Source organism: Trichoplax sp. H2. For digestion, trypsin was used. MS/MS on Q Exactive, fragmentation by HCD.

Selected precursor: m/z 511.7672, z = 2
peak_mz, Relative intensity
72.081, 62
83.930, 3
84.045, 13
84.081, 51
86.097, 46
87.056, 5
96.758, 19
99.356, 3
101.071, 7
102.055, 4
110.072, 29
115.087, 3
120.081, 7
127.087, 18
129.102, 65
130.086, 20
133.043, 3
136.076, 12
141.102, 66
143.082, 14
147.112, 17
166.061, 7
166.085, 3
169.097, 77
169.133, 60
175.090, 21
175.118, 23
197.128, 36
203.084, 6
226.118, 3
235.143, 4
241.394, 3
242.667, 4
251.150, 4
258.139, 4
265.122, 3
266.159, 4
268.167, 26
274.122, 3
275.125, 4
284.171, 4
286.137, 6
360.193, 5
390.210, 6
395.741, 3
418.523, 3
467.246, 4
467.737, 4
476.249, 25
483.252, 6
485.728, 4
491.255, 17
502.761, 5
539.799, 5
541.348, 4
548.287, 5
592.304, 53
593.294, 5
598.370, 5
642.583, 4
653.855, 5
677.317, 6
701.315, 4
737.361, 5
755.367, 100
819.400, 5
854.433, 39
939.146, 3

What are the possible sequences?
APVYTTSQR (prob. 99%)

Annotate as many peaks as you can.
ion	m/z
y6	755.367
b2	169.097
a2	141.102
imm(V)	72.081
PV-CO internal	169.133
y5	592.304
y7	854.433
PV internal	197.128
b3	268.167
y8 2+	476.249
y1	175.118
y4	491.255
imm(Q-NH3)	84.045
imm(Y)	136.076
imm(Q)	101.071
y3	390.210
prec-H2O 2+	502.761
y6-H2O	737.361
PVY internal	360.193
y8-NH3 2+	467.737
y8-H2O 2+	467.246